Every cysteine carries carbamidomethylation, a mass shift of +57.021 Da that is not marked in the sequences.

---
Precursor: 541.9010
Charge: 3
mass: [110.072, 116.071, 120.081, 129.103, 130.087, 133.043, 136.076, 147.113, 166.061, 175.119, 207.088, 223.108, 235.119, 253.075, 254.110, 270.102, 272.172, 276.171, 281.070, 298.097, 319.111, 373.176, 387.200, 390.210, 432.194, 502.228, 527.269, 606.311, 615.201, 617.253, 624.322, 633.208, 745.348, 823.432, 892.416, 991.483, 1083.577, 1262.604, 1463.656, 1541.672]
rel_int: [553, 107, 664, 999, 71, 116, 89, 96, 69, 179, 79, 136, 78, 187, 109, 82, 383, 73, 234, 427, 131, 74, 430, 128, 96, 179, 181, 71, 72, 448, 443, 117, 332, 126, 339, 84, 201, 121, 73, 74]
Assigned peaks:
y1+ +P	116.07
y2+ +R	272.17
y3+ +D	387.20
y4+ +D	502.23
y5+ +D	617.25
y6+ +K	745.35
y6++	373.18
y7+ +F	892.42
y8+ +V	991.48
y12+	1463.66
b2+ +CH	298.10
b5+ +STM(ox)	633.21
y11-CH4SO+	1262.60
b5-H2O+	615.20
a1+	133.04
a2+	270.10
int FK	276.17
immonium H	110.07
immonium F	120.08
Interpretation: CHSTM(ox)VFKDDDRP
Posterior probability: 99%
Mods: oxidation on M5; Molecular formula: C66H102N20O24S2; Share of listed intensity explained: 55%; Bonds covered: 10 of 12; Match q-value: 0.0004; Measured neutral mass: 1622.681 Da; Stretches of unproven order: S3-M5

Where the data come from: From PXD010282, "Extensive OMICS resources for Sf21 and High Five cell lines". The study covers Spodoptera frugiperda and Trichoplusia ni. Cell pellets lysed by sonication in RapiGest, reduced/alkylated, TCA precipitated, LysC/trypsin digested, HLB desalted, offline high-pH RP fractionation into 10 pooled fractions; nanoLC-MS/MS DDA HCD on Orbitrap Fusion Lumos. Sample details: strain: Sf21; material: cells; extract: tryptic peptides, high pH reversed-phase prefractionated; method: MaxQuant Andromeda peak list, HCD FTMS. The proteins were cleaved with trypsin. These are deconvoluted peaks, so an ion of higher charge, the precursor included, can appear at its 1+ m/z.